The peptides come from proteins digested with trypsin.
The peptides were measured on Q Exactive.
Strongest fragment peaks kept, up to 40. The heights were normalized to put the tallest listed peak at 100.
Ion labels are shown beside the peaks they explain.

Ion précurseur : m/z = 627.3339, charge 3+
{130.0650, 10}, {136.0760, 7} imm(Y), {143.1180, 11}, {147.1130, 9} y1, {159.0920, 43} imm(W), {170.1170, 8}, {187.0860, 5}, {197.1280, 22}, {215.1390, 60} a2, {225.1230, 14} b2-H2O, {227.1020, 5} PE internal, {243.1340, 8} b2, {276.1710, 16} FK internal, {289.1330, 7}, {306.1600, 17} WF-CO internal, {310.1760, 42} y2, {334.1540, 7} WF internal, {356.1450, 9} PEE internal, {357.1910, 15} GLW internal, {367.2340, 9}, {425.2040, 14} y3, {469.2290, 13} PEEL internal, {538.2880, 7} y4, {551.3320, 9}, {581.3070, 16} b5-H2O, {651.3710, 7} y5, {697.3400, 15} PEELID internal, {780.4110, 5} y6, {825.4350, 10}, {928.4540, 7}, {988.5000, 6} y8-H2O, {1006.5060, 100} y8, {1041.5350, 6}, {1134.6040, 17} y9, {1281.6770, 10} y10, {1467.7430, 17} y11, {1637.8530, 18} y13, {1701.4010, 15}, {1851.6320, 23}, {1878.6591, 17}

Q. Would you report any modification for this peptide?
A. The answer is no.

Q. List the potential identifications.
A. EIGLWFKPEELIDYK
Chance of being right: 0.99
Lower-ranked matches: none

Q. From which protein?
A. Nucleoside diphosphate kinase B (Nme2, P19804), residues 129 to 143; number of other genes with the same peptide: 1.

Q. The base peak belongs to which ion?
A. Assignment for m/z 1006.5060: y8, i.e. the last 8 residues (PEELIDYK), charge 1+.

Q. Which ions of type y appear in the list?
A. y1, y2, y3, y4, y5, y6, y8, y9, y10, y11 and y13.

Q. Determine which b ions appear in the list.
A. b2.